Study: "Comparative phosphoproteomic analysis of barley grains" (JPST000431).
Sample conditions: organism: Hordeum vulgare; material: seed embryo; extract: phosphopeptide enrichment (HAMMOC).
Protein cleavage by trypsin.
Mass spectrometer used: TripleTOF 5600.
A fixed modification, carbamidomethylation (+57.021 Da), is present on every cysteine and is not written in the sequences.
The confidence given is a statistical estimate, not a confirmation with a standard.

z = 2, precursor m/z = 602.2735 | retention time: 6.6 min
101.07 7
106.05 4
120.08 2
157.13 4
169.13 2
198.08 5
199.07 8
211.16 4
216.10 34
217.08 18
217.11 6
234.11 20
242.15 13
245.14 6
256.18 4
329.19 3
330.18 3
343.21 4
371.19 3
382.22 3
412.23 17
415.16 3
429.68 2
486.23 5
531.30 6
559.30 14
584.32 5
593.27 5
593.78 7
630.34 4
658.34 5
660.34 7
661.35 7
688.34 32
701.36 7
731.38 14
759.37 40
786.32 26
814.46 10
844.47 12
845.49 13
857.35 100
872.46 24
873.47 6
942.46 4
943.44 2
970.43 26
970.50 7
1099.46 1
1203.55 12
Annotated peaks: immonium Q (101.07), y2-H2O (216.10), y2-NH3 (217.08), y2 (234.11), internal LQ (242.15), b2 (256.18), y3-H2O (329.19), b3 (343.21), b4-H3PO4 (412.23), b5-H3PO4 (559.30), prec-H2O²⁺ (593.27), prec-H2O²⁺ 13C (593.78), b6-H3PO4 (688.34), b7-H3PO4 (759.37), b6 (786.32), b7 (857.35), b8-H3PO4 (872.46), b8 (970.43), prec (1203.55)
Ranking:
  RVSS(ph)FEALQS: 0.80
  RVS(ph)SFEALQS: 0.20